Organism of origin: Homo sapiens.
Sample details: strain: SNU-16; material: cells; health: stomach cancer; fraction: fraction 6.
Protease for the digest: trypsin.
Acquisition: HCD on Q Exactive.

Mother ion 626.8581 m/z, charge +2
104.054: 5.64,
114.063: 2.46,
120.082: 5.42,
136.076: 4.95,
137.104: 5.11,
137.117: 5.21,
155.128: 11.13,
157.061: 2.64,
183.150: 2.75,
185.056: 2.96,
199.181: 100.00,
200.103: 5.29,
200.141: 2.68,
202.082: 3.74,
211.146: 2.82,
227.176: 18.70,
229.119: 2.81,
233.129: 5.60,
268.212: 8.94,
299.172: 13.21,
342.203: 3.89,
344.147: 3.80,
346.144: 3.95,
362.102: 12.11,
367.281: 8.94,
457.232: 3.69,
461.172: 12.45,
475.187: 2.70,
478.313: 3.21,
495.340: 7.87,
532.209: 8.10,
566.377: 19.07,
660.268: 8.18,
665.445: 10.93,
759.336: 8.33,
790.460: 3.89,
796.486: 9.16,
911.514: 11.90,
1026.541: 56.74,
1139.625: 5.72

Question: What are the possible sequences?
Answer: LIDDMVAQVLK[Label:13C(6)15N(2)]
Posterior probability: 0.99

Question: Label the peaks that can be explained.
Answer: {"104.054": "imm. M", "137.117": "y1-H2O", "155.128": "y1", "199.181": "a2", "200.103": "internal-AQ", "227.176": "b2", "229.119": "internal-ID", "268.212": "y2", "299.172": "internal-VAQ", "342.203": "b3", "344.147": "internal-IDD", "346.144": "internal-DMV", "362.102": "internal-DDM", "367.281": "y3", "457.232": "b4", "461.172": "internal-DDMV", "475.187": "internal-IDDM", "478.313": "y4-NH3", "495.340": "y4", "566.377": "y5", "665.445": "y6", "796.486": "y7", "911.514": "y8", "1026.541": "y9", "1139.625": "y10"}

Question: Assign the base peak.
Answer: The signal at m/z 199.181 is annotated a2: the first 2 residues (LI), charge 1+, minus CO.